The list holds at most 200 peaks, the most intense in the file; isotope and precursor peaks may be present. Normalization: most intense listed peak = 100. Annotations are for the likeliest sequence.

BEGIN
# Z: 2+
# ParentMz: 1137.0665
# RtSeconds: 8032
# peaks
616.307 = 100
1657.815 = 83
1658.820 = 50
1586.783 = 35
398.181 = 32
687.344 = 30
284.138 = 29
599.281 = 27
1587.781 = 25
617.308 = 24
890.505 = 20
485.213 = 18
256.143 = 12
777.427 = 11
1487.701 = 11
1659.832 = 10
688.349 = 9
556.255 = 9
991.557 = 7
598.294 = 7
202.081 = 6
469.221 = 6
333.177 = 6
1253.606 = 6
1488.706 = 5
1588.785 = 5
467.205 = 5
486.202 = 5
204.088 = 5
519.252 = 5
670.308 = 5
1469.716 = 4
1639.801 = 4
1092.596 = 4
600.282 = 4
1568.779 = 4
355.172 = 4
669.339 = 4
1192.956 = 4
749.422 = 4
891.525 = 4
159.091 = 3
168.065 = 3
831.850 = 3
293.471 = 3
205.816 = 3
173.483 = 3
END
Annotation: 333.177 (y3), 519.252 (y4), 616.307 (y5), 687.344 (y6), 777.427 (b7), 890.505 (b8), 991.557 (b9), 1092.596 (b10), 1253.606 (b11), 1487.701 (b13), 1586.783 (b14), 1657.815 (b15), 598.294 (y5-H2O), 599.281 (y5-NH3), 669.339 (y6-H2O), 670.308 (y6-NH3), 1469.716 (b13-H2O), 1568.779 (b14-H2O), 1639.801 (b15-H2O), 749.422 (a7), 202.081 (internal NS), 256.143 (internal PW-CO), 284.138 (internal PW), 355.172 (internal APW), 398.181 (internal PWN), 469.221 (internal APWN), 485.213 (internal PWNS), 159.091 (Imm-W), 600.282 (y5-NH3 M+1), 617.308 (y5 M+1), 688.349 (y6 M+1), 1488.706 (b13 M+1), 1587.781 (b14 M+1), 1588.785 (b14 M+2), 1658.820 (b15 M+1), 1659.832 (b15 M+2)
Proposed peptide: LQDGLLHITTC[+58.0055]SFVAPWNSL (confident)
Chemical formula: C103H157N25O31S; Calculated mass: 2272.1198 Da; Error: -0.6 ppm; Explained intensity: 93%; Bond coverage: 10 of 19; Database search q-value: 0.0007; Taxon: Homo sapiens; Observed mass: 2272.118 Da; Cleavage: one end was not made by the enzyme

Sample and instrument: Biological source: Homo sapiens. Sample details: strain: adipose-derived mesenchymal stromal cells; material: conditioned medium; treatment: none (resting); extract: proteins retained on 3 kDa filter. For digestion, trypsin was used. The data come from Orbitrap Fusion.